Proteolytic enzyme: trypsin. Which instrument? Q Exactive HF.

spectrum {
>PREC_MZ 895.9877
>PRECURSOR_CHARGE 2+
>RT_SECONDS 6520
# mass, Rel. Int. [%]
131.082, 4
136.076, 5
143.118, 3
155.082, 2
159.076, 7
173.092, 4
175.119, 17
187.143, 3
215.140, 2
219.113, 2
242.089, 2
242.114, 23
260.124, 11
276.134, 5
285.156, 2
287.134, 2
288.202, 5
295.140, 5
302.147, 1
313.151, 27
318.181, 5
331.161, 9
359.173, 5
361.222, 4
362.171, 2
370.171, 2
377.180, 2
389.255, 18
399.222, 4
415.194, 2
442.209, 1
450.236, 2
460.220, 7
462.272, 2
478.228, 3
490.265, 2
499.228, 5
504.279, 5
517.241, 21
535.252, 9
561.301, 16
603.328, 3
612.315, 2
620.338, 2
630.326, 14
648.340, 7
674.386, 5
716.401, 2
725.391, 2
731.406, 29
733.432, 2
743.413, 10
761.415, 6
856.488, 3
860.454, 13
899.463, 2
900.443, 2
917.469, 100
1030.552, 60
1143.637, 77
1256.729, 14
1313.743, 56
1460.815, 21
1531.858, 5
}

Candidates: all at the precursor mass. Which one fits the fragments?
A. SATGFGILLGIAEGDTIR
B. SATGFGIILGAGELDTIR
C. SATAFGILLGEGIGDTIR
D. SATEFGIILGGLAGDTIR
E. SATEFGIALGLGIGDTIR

C

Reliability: 0.99
Fragment ions:
131.082,a2
155.082,internal AT-H2O
159.076,b2
173.092,internal AT
175.119,y1
187.143,internal TI-CO
215.140,internal TI
219.113,internal AF
242.114,b3-H2O
260.124,b3
276.134,internal AFG
288.202,y2
313.151,b4-H2O
318.181,internal FGI
331.161,b4
377.180,internal TAFG
389.255,y3
450.236,y9-H2O++
460.220,b5-H2O
478.228,b5
504.279,y4
517.241,b6-H2O
535.252,b6
561.301,y5
620.338,a7
630.326,b7-H2O
648.340,b7
674.386,y6
731.406,y7
743.413,b8-H2O
761.415,b8
856.488,b9-H2O
860.454,y8
899.463,y9-H2O
900.443,y9-NH3
917.469,y9
1030.552,y10
1143.637,y11
1256.729,y12
1313.743,y13
1460.815,y14
1531.858,y15